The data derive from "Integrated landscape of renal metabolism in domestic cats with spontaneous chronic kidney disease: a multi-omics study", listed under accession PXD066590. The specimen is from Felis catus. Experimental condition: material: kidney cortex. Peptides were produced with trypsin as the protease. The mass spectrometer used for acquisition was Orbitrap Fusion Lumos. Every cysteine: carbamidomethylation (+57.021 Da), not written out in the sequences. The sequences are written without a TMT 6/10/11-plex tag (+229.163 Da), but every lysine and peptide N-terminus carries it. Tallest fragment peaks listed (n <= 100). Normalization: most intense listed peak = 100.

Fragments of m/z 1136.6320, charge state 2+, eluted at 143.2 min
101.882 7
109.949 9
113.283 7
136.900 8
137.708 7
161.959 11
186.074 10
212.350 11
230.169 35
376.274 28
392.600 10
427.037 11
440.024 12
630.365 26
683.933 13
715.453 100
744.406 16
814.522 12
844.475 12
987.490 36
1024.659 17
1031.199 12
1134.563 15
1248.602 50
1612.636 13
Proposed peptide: ALSENQDFNPLVPLEK
Confidence: 99%
Modified residues: only the fixed ones | Backbone bonds with an ion: 8 of 15 | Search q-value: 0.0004 | Protein: Prothrombin (F2, A0ABI7XSQ2) | Organism: Felis catus | Residues whose order the peaks leave open: A1-E4, Q6-D7, P10-L11, P13-E15
Interpreted peaks:
  376.274 y1
  715.453 y4
  814.522 y5
  1024.659 y7
  630.365 b4
  744.406 b5
  987.490 b7
  1134.563 b8
  1248.602 b9
  230.169 cleaved tag